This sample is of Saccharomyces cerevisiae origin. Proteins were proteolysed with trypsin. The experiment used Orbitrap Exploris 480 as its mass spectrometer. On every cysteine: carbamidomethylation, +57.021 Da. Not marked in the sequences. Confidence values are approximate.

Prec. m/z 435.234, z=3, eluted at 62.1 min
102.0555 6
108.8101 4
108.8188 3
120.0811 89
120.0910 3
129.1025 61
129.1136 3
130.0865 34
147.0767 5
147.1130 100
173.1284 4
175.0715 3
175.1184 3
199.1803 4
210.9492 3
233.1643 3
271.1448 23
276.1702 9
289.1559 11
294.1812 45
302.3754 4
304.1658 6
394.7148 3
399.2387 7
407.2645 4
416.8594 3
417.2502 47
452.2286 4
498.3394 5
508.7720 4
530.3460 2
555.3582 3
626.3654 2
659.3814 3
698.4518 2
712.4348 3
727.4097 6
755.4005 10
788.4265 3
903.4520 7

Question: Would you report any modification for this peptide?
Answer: Nope.

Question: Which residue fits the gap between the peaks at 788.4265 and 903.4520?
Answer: The residue mass of aspartate (D) is 115.0269, which matches the gap of 115.0255.

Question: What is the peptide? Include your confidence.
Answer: SSLIDEELKNR
Probability correct: 0.99

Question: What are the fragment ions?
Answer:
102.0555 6 immonium E
108.8101 4 unknown
108.8188 3 unknown
120.0811 89 unknown
120.0910 3 unknown
129.1025 61 unknown
129.1136 3 immonium R
130.0865 34 unknown
147.0767 5 a2
147.1130 100 unknown
173.1284 4 unknown
175.0715 3 b2
175.1184 3 y1
199.1803 4 unknown
210.9492 3 unknown
233.1643 3 unknown
271.1448 23 unknown
276.1702 9 unknown
289.1559 11 unknown
294.1812 45 unknown
302.3754 4 unknown
304.1658 6 unknown
394.7148 3 y6 2+
399.2387 7 unknown
407.2645 4 unknown
416.8594 3 unknown
417.2502 47 y3
452.2286 4 y7 2+
498.3394 5 unknown
508.7720 4 y8 2+
530.3460 2 y4
555.3582 3 unknown
626.3654 2 unknown
659.3814 3 y5
698.4518 2 unknown
712.4348 3 unknown
727.4097 6 unknown
755.4005 10 unknown
788.4265 3 y6
903.4520 7 y7

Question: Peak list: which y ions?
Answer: y1, y3, y4, y5, y6, y7 and y8.